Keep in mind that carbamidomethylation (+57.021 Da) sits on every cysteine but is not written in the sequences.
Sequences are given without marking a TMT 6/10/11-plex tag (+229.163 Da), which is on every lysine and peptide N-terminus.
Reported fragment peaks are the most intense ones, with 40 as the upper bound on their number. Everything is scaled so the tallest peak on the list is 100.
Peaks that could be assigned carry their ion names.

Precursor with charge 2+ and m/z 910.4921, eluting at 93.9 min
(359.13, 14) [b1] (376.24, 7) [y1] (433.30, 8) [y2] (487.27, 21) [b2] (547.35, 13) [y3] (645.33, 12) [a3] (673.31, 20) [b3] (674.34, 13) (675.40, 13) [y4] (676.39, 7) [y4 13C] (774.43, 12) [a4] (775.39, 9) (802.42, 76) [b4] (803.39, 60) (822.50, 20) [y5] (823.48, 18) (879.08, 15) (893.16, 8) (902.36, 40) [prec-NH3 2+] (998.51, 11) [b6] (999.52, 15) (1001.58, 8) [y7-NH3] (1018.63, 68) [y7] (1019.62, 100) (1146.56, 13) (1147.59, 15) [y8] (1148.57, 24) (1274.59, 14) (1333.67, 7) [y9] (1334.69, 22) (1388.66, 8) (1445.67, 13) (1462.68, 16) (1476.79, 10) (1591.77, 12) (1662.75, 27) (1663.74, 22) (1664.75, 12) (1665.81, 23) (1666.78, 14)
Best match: EQWEPVFQNGK
P(correct): 99%
PTMs: only the fixed ones
Calculated monoisotopic mass: 1818.9670 Da
Mass error: +1.4 ppm
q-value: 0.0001
Species: Homo sapiens
Residues whose order the peaks leave open: P5-V6

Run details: Taxonomy: Homo sapiens. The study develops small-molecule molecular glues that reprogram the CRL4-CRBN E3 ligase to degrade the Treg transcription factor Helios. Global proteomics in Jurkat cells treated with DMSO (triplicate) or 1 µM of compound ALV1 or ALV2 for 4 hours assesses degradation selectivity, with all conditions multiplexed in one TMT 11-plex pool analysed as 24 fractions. Experimental condition: run type: fraction series; strain: Jurkat; material: cells; health: T-cell acute lymphoblastic leukemia cell line; time: 4 hours; tmt channels: vehicle (DMSO) x3, ALV1 1 µM, ALV2 1 µM; fraction: 6. Digestion of the proteins employed trypsin. Measured on Orbitrap Fusion Lumos (CID). Low-resolution MS/MS; allow 0.5 m/z on fragment masses.